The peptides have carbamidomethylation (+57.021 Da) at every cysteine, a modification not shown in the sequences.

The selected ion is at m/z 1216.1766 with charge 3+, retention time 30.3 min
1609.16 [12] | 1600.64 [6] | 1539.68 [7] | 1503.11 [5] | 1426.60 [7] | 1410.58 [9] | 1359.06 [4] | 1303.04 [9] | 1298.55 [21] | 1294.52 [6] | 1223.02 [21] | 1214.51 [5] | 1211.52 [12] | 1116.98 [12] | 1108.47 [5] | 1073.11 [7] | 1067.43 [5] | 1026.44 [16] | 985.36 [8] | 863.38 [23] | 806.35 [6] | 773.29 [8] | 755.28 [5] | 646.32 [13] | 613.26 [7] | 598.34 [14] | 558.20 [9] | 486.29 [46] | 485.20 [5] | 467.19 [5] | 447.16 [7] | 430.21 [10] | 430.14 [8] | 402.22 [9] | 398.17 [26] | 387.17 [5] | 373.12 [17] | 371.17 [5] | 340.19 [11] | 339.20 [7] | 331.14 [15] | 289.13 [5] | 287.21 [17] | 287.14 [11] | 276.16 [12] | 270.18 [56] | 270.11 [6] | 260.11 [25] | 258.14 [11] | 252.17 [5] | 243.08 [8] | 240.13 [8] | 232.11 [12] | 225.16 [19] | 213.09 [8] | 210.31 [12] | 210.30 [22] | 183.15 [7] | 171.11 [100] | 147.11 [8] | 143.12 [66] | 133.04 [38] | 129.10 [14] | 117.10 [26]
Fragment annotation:
147.11: y1 +K
276.16: y2 +E
486.29: y4 +PL
646.32: y5 +C
806.35: y6 +C
863.38: y7 +G
1026.44: y8 +Y
1211.52: y10 +GQ
1298.55: y11 +S
1426.60: y12 +Q
1539.68: y13 +L
1116.98: y19++
1223.02: y21++ +PD
1303.04: y22++ +C
1410.58: y24++ +SQ
1503.11: y26++ +GQ
1609.16: y28++ +PD
171.11: b2 +AV
270.18: b3 +V
430.21: b4 +C
129.10: y1-H2O
258.14: y2-H2O
1108.47: y19-NH3++
1214.51: y21-NH3++
1294.52: y22-NH3++
1600.64: y28-NH3++
252.17: b3-H2O
143.12: a2
402.22: a4
213.09: internal-PD
232.11: internal-VC-CO
260.11: internal-VC
270.11: internal-PDG
289.13: internal-CK
340.19: internal-PLE
371.17: internal-CPL
373.12: internal-CPD
398.17: internal-PDGQ
430.14: internal-CPDG
485.20: internal-PDGQS
613.26: internal-PDGQSQ
133.04: immonium C(cam)
Match: AVVCPDGQSQCPDGSTCCKLQSGQYGCCPLEK
ID confidence: near certain
PTMs: only the fixed ones
Theoretical neutral mass: 3645.5085 Da
Mass error: -0.1 ppm
Intensity explained: 75%
Backbone bonds with an ion: 19 of 31
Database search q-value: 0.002
Observed mass: 3645.508 Da

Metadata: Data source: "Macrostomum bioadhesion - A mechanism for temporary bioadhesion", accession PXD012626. Taxon: Macrostomum lignano. Recorded for this sample: strain: DV1. Enzyme used for proteolysis: trypsin. Instrument used: Q Exactive. Fragmentation used: HCD.